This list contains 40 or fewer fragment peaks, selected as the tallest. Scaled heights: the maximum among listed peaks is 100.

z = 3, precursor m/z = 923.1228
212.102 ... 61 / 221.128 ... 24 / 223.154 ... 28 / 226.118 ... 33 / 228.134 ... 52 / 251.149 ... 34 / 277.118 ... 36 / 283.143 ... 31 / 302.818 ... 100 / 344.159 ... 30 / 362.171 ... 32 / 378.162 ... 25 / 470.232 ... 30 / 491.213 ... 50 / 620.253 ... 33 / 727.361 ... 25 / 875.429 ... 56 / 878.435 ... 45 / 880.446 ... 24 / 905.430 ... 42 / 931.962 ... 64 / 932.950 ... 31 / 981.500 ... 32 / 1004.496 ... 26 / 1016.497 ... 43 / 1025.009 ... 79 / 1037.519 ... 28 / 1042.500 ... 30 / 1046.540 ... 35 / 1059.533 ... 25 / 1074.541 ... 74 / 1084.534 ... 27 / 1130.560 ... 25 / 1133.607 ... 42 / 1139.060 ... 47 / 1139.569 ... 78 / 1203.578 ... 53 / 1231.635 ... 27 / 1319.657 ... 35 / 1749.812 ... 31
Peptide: (ac)-ATFEEVSVLGFEEFDKAVKEHEGK (90%)
PTMs: acetylation on the N-terminus; Monoisotopic mass: 2766.3388 Da; Share of listed intensity explained: 56%; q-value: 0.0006; Source protein: Thioredoxin domain-containing protein 17 (Txndc17, Q9CQM5); Residues: 2-25; Neutral mass: 2766.347 Da
Identified fragments:
212.102 ... 61 (n/a) / 221.128 ... 24 (n/a) / 223.154 ... 28 (n/a) / 226.118 ... 33 (n/a) / 228.134 ... 52 (n/a) / 251.149 ... 34 (n/a) / 277.118 ... 36 (FE internal) / 283.143 ... 31 (n/a) / 302.818 ... 100 (n/a) / 344.159 ... 30 (b_3-18) / 362.171 ... 32 (b_3) / 378.162 ... 25 (TFE internal) / 470.232 ... 30 (y_4) / 491.213 ... 50 (b_4) / 620.253 ... 33 (b_5) / 727.361 ... 25 (y_6) / 875.429 ... 56 (y_15^2) / 878.435 ... 45 (n/a) / 880.446 ... 24 (y_8-17) / 905.430 ... 42 (b_8) / 931.962 ... 64 (y_16^2) / 932.950 ... 31 (n/a) / 981.500 ... 32 (y_17^2) / 1004.496 ... 26 (n/a) / 1016.497 ... 43 (y_18-17^2) / 1025.009 ... 79 (y_18^2) / 1037.519 ... 28 (n/a) / 1042.500 ... 30 (n/a) / 1046.540 ... 35 (n/a) / 1059.533 ... 25 (n/a) / 1074.541 ... 74 (y_19^2) / 1084.534 ... 27 (n/a) / 1130.560 ... 25 (y_20-17^2) / 1133.607 ... 42 (n/a) / 1139.060 ... 47 (y_20^2) / 1139.569 ... 78 (y_20^2 M+1) / 1203.578 ... 53 (y_21^2) / 1231.635 ... 27 (n/a) / 1319.657 ... 35 (n/a) / 1749.812 ... 31 (y_15)

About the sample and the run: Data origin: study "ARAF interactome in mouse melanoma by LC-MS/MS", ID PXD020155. The sample analysed here came from Mus musculus. Sample conditions: strain: NRAS-mutated mouse melanoma cells; material: cultured melanoma cells; medium: HAM F-12 with 10% fetal bovine serum; extract: anti-ARAF immunoprecipitation, on-bead tryptic digest. Proteolysis: trypsin. Fragmentation was carried out by HCD, with Q Exactive HF-X as the instrument.